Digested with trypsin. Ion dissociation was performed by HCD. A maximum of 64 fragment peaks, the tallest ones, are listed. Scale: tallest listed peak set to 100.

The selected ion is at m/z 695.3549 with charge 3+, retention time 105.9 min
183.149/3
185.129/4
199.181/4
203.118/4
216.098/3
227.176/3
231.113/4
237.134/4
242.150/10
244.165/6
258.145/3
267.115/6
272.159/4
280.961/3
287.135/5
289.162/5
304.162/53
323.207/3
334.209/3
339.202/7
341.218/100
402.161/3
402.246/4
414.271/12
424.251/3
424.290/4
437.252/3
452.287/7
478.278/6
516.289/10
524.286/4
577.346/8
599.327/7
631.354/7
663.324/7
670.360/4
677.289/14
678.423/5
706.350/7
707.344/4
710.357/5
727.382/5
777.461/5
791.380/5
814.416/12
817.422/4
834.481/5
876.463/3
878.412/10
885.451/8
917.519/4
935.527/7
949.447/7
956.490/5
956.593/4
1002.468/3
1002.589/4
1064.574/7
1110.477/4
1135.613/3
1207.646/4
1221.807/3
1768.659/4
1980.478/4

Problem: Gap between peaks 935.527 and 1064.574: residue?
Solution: gap=129.047; residue=glutamate (E); residue mass=129.043

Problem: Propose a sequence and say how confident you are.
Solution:
#1 AGLVHVSLGTEAASQM(ox)NLNR	very high, 99%

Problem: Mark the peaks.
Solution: [(289.162, "y2 +NR"), (402.246, "y3 +L"), (516.289, "y4 +N"), (663.324, "y5 +M(ox)"), (791.380, "y6 +Q"), (878.412, "y7 +S"), (949.447, "y8 +A"), (242.150, "b3 +AGL"), (341.218, "b4 +V"), (478.278, "b5 +H"), (577.346, "b6 +V"), (777.461, "b8 +SL"), (834.481, "b9 +G"), (935.527, "b10 +T"), (1064.574, "b11 +E"), (1135.613, "b12 +A"), (599.327, "y5-CH4SO"), (727.382, "y6-CH4SO"), (814.416, "y7-CH4SO"), (885.451, "y8-CH4SO"), (956.490, "y9-CH4SO"), (323.207, "b4-H2O"), (917.519, "b10-H2O"), (216.098, "int. SQ"), (237.134, "int. VH"), (258.145, "int. SLG"), (272.159, "int. LGT"), (287.135, "int. ASQ"), (437.252, "int. HVSL")]

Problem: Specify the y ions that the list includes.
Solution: y2, y3, y4, y5, y6, y7 and y8.

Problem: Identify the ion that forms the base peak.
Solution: The signal at m/z 341.218 corresponds to b4, namely the first 4 residues (AGLV), charge 1+.